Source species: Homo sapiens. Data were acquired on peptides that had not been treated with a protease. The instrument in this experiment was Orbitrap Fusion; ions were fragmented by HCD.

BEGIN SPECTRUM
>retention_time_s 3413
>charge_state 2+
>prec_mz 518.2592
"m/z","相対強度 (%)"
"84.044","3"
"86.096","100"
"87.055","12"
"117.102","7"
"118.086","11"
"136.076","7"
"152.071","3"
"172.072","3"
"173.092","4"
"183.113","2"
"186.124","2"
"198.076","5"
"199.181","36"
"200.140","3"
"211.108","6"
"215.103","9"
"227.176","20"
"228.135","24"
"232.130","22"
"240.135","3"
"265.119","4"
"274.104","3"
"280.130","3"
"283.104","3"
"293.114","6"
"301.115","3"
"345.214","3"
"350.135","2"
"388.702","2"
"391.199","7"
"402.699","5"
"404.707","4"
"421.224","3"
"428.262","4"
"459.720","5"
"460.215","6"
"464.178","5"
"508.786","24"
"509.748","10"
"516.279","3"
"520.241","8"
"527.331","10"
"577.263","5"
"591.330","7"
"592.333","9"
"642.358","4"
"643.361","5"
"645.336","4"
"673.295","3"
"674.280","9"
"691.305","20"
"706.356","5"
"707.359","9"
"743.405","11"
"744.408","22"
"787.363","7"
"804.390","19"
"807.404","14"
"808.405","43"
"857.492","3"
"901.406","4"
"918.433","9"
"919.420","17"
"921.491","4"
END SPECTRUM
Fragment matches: 118.086: y1 | 232.130: y2 | 345.214: y3 | 516.279: y5 | 228.135: b2 | 391.199: b3 | 520.241: b4 | 577.263: b5 | 691.305: b6 | 804.390: b7 | 918.433: b8 | 215.103: y2-17 | 919.420: y8-17 | 211.108: b2-17 | 673.295: b6-18 | 674.280: b6-17 | 787.363: b7-17 | 901.406: b8-17 | 200.140: a2 | 509.748: prec-17^2+ | 172.072: int GN | 265.119: int YE-28 | 283.104: int EGN-18 | 293.114: int YE | 301.115: int EGN | 350.135: int YEG | 464.178: int YEGN | 84.044: imm. E-18 | 86.096: imm. L/I | 87.055: imm. N | 136.076: imm. Y
Proposed peptide: VQYEGNINV - very strong
PTMs: none | Elemental formula: C45H70N12O16 | Calculated mass: 1034.5033 Da | Backbone bonds with an ion: 7 of 8 | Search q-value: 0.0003 | From protein: Schlafen family member 5 (SLFN5, Q08AF3) | Location: 162-170 | Species: Homo sapiens | Order taken from the database: V1-Q2